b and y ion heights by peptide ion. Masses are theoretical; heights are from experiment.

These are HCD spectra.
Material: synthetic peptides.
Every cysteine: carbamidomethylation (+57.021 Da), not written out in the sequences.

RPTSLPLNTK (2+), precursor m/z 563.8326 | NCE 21
147.113,7.0 [y1]
248.160,14.8 [y2]
362.203,5.0 [y3]
440.256,3.6 [b8^2]
490.780,6.1 [b9^2]
555.325,100.0 [b5]
572.340,10.9 [y5]
765.462,14.5 [b7]
879.505,19.2 [b8]
970.557,5.8 [y9]
980.552,15.4 [b9]

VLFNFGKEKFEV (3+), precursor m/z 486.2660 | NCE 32
118.086,19.0 [y1]
213.160,43.0 [b2]
247.129,11.1 [y2]
394.197,8.3 [y3]
418.729,5.0 [y7^2]
492.263,38.0 [y8^2]
522.292,30.9 [y4]
549.285,48.0 [y9^2]
622.819,100.0 [y10^2]
651.335,23.0 [y5]
679.361,42.9 [y11^2]
779.430,16.9 [y6]
836.451,85.5 [y7]
983.520,59.4 [y8]
1097.563,38.0 [y9]

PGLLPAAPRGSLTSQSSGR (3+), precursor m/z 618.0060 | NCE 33
155.081,20.8 [b2]
175.119,2.5 [y1]
232.140,0.2 [y2]
268.166,44.0 [b3]
319.172,0.4 [y3]
381.250,6.4 [b4]
406.204,0.7 [y4]
478.302,0.3 [b5]
616.821,1.9 [y12^2]
652.339,1.9 [y13^2]
687.858,4.7 [y14^2]
722.343,2.1 [y7]
736.384,100.0 [y15^2]
792.926,13.3 [y16^2]
835.427,0.3 [y8]
849.468,5.1 [y17^2]
877.979,14.2 [y18^2]
979.480,0.7 [y10]

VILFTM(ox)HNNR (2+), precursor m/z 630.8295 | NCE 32
175.119,19.4 [y1]
213.160,100.0 [b2]
326.244,25.8 [b3]
394.677,11.9 [y6^2]
403.205,19.5 [y3]
468.211,45.6 [y7^2]
524.753,72.5 [y8^2]
540.264,22.7 [y4]
581.295,14.2 [y9^2]
687.299,21.2 [y5]
788.347,49.1 [y6]
935.415,56.5 [y7]
1048.499,60.6 [y8]
1161.583,5.2 [y9]

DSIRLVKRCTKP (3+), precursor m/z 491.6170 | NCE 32
116.071,64.3 [y1]
203.066,1.4 [b2]
244.166,0.9 [y2]
472.251,1.7 [b4]
484.804,1.4 [b8^2]
564.819,0.6 [b9^2]
579.350,1.4 [y9^2]
585.336,1.9 [b5]
615.343,3.7 [b10^2]
635.892,0.7 [y10^2]
679.390,100.0 [b11^2]
684.404,1.1 [b6]

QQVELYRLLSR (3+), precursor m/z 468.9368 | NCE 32
175.119,9.4 [y1]
244.663,0.2 [y4^2]
257.124,2.5 [b2]
262.151,4.9 [y2]
322.714,5.7 [y5^2]
356.193,0.3 [b3]
375.235,6.5 [y3]
404.245,27.3 [y6^2]
460.787,61.6 [y7^2]
488.319,10.2 [y4]
525.309,94.5 [y8^2]
574.843,100.0 [y9^2]
598.320,0.7 [b5]
615.846,2.2 [b10^2]
638.872,9.9 [y10^2]

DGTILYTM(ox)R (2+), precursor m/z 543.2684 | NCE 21
173.056,1.9 [b2]
175.119,2.3 [y1]
274.103,25.5 [b3]
322.154,3.6 [y2]
350.178,1.1 [y5^2]
387.187,23.5 [b4]
406.720,4.0 [y6^2]
423.202,22.8 [y3]
457.244,6.9 [y7^2]
485.755,0.6 [y8^2]
500.271,23.6 [b5]
586.265,81.9 [y4]
663.335,5.8 [b6]
699.349,100.0 [y5]
764.383,1.4 [b7]
812.433,20.5 [y6]
911.418,0.4 [b8]
913.481,1.7 [y7]
970.503,0.6 [y8]

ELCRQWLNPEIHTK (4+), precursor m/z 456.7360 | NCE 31
147.113,9.0 [y1]
193.113,2.5 [y3^2]
243.134,3.2 [b2]
248.160,13.2 [y2]
249.655,4.1 [y4^2]
362.703,100.0 [y6^2]
385.219,22.6 [y3]
437.205,3.2 [b6^2]
476.267,0.9 [y8^2]
493.747,2.1 [b7^2]
498.303,27.3 [y4]
550.769,1.7 [b8^2]
599.295,0.9 [b9^2]
627.346,21.0 [y5]
687.324,4.3 [b5]
724.399,81.8 [y6]
791.401,0.6 [y12^2]
838.442,11.0 [y7]
873.404,3.4 [b6]
986.488,1.0 [b7]
1100.531,0.8 [b8]

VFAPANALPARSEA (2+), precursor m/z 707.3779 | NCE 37
247.144,41.0 [b2]
318.181,5.3 [b3]
462.231,3.3 [y4]
533.268,3.0 [y5]
548.791,4.3 [y11^2]
584.309,2.3 [y12^2]
600.314,1.3 [b6]
630.321,100.0 [y6]
743.405,31.4 [y7]
814.442,22.7 [y8]
928.485,36.2 [y9]
999.522,26.1 [y10]
1096.575,51.8 [y11]
1167.612,13.7 [y12]
1314.680,1.4 [y13]

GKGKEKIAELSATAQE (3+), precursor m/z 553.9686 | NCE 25
148.060,53.6 [y1]
186.124,4.6 [b2]
276.119,14.4 [y2]
314.692,0.4 [b6^2]
347.156,2.9 [y3]
371.235,1.6 [b7^2]
371.240,1.6 [b4]
406.753,0.8 [b8^2]
448.204,0.7 [y4]
471.274,1.7 [b9^2]
500.283,1.2 [b5]
527.816,4.7 [b10^2]
571.332,6.1 [b11^2]
606.851,23.2 [b12^2]
628.378,1.0 [b6]
657.375,78.1 [b13^2]
692.893,100.0 [b14^2]
737.891,0.7 [y14^2]
741.462,1.2 [b7]
756.923,69.9 [b15^2]
812.499,1.6 [b8]
941.541,1.5 [b9]
1054.625,1.5 [b10]
1212.695,0.8 [b12]

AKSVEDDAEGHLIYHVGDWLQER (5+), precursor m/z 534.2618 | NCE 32
175.119,24.2 [y1]
200.139,22.6 [b2]
258.145,4.5 [b5^2]
287.171,5.3 [b3]
304.162,30.2 [y2]
315.658,4.2 [b6^2]
373.172,3.0 [b7^2]
386.240,8.4 [b4]
432.220,100.0 [y3]
515.282,3.6 [b5]
545.304,11.5 [y4]
555.934,4.8 [b15^3]
570.252,5.6 [b11^2]
574.962,4.6 [y14^3]
617.976,4.8 [y15^3]
626.794,5.2 [b12^2]
630.309,4.9 [b6]
641.655,10.4 [y16^3]
646.306,21.1 [b18^3]
683.336,3.3 [b13^2]
708.357,7.3 [y11^2]
718.340,11.8 [y18^3]
731.383,9.9 [y5]
745.336,6.8 [b7]
764.899,7.1 [y12^2]
833.397,8.4 [b15^2]
846.410,3.3 [y6]
903.432,22.6 [y7]
926.460,4.7 [y15^2]
968.955,7.1 [b18^2]
1002.500,10.7 [y8]